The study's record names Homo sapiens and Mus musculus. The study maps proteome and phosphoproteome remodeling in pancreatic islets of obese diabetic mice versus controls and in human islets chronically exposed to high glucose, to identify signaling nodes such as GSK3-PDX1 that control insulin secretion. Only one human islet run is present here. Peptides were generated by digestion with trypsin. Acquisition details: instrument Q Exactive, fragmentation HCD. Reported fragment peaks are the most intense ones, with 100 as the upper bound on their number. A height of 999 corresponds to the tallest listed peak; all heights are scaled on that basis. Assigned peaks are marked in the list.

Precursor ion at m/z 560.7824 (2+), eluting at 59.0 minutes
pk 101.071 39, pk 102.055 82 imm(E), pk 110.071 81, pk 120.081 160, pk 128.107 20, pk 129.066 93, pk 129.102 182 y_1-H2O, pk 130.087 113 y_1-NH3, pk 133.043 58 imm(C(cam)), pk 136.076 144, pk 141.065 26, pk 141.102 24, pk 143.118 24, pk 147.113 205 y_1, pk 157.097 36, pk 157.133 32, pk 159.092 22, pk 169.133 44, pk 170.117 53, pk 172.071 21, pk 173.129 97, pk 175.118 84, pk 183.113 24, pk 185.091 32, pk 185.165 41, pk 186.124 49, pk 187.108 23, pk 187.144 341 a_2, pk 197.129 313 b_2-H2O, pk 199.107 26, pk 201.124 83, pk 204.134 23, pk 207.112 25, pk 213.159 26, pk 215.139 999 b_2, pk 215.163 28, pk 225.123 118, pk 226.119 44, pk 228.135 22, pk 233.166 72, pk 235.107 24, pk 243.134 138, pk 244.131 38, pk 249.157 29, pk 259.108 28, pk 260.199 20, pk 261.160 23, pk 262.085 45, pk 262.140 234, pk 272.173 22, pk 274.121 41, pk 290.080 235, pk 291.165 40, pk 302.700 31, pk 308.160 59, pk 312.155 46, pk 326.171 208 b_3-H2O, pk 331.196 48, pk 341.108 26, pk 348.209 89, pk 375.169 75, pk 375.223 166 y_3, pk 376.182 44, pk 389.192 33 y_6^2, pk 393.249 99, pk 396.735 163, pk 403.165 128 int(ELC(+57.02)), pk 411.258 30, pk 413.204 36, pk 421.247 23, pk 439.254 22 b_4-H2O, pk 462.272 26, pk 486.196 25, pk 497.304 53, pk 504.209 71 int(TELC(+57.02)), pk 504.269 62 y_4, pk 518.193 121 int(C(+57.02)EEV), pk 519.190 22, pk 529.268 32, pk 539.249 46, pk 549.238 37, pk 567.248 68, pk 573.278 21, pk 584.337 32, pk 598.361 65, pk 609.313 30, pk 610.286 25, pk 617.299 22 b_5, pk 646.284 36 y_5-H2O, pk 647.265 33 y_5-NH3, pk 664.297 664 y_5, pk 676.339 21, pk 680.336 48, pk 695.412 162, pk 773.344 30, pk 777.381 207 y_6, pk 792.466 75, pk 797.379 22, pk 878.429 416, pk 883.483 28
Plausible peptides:
  LTELC(+57.02)EEVK	99%
Modified residues: carbamidomethylation on C5; Monoisotopic mass: 1119.5482 Da; Error: +1.8 ppm; Backbone bonds with an ion: 6 of 8; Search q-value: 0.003; Stretches of unproven order: L1-T2, E7-V8